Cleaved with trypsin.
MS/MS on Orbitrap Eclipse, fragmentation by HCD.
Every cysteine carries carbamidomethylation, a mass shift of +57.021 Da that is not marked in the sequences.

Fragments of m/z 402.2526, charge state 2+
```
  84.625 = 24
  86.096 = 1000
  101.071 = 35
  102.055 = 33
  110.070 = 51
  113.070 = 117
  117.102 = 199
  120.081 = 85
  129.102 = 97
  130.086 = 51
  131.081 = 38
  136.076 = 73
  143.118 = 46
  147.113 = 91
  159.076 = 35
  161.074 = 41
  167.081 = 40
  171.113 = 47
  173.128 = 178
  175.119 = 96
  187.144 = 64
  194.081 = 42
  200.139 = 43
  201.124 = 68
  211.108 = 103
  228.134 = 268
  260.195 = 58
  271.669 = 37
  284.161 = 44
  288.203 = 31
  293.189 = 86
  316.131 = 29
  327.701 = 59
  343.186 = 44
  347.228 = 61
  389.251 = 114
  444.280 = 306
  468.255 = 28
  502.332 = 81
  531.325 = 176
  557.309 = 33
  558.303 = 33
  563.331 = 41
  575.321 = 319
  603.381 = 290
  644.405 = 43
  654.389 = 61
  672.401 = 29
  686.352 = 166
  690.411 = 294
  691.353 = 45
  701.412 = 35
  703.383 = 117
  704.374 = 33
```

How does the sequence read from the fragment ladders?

In neutral form, the 2+ precursor at m/z 402.2526 has a mass of 802.491 Da.

For the y series, read from the C-terminus and start from water plus a proton (19.018):
y1 175.119: +156.101 = R
y2 288.203: +113.084 = L/I
y3 389.251: +101.048 = T
y4 502.332: +113.081 = L/I
y5 603.381: +101.049 = T
y6 690.411: +87.030 = S
From the last y ion up to MH+: 113.09 = L/I

Calculated mass 802.491 Da; matched peptide LSTLTLR. Note that the steps do not separate L from I.

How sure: high, 98%
Annotation:
y1+	175.119
y2+	288.203
y3+	389.251
y4+	502.332
y5+	603.381
y6+	690.411
b2+	201.124
y5-H2O++	293.189
y6-H2O+	672.401
b3-H2O+	284.161
a2+	173.128
L/I immonium	86.096
Another precursor seems to contribute: VQMPSLK, 2+, precursor 401.73. Ions: y1+ 147.113, b2+ 228.134, y2+ 260.195, y3+ 347.228, y4+ 444.280, y5+ 575.321, y6+ 703.383